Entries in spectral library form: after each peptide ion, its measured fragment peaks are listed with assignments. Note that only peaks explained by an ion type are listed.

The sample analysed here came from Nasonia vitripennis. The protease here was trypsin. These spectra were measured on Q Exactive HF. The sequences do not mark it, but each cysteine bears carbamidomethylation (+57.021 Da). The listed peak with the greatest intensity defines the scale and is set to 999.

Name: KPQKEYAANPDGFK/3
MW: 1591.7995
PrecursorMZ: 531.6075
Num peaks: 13
120.081 143 immonium F
129.102 999 y1-H2O
130.086 193 y1-NH3
136.076 238 immonium Y
147.113 368 y1
282.145 49 y5²⁺
351.204 143 y3
563.282 271 y5
660.303 70 y6-NH3
677.321 126 y6
732.860 76 y13²⁺
748.359 96 y7
819.387 130 y8
Reliability: 0.99

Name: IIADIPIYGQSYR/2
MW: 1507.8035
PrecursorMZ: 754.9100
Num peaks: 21
136.075 53 immonium Y
175.119 36 y1
183.148 35 int. IP-CO
199.180 308 a2
211.143 28 int. IP
227.175 255 b2
298.212 40 b3
300.155 167 int. IAD
385.244 76 a4
413.238 347 b4
492.249 44 y8²⁺
498.327 42 a5
526.324 19 b5
610.292 44 y5
773.352 85 y6
886.439 38 y7
966.465 28 y8-NH3
983.492 999 y8
1096.576 88 y9
1211.604 58 y10
1282.639 194 y11
Reliability: 0.99